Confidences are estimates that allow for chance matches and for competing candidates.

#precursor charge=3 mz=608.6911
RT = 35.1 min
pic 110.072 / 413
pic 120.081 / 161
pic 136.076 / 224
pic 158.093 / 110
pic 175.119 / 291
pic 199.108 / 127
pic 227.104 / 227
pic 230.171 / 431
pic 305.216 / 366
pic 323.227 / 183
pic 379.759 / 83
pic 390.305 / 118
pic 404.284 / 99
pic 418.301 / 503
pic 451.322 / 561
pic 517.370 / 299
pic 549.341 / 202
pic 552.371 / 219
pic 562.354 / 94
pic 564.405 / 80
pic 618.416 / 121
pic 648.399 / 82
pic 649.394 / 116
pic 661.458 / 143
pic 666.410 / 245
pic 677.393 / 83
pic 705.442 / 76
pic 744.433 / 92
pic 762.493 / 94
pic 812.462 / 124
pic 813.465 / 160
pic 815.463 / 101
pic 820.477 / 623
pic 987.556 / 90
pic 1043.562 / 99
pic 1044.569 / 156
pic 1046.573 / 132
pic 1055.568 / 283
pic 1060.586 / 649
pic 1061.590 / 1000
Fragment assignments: 451.322 y1 +K[TMTpro] | 564.405 y2 +L | 661.458 y3 +P | 379.759 y4(2+) +P | 418.301 b1 +[TMTpro]-L | 549.341 b2 +M | 677.393 b3 +Q | 390.305 a1 | 305.216 intact tag
Best candidate: [TMTpro]-LMQNSTSPPLK[TMTpro]
Conf.: firm
Modified residues: a TMTpro tag on the N-terminus and a TMTpro tag on K11
Precursor mass error: +2.3 ppm
Explained intensity: 23%
Cleavages seen: 7 of 10
Source protein: Phospholipid-transporting ATPase IA (Atp8a1, P70704)
Position in protein: 276-286
Protein's organism: Mus musculus
Neutral mass: 1823.051 Da
Order not shown by the fragments: N4-S7
Looks chimeric with: [TMTpro]-LVTSDPEINTK[TMTpro] (3+, m/z 609.03): 517.370 b2 | 552.371 y2 | 618.416 b3 | 666.410 y3 | 820.477 b5 | 1046.573 b7

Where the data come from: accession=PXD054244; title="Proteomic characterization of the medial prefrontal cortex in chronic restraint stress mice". The sample derives from Mus musculus. Sample conditions: material: medial prefrontal cortex. The digest was prepared with trypsin. Instrument used: Orbitrap Fusion Lumos.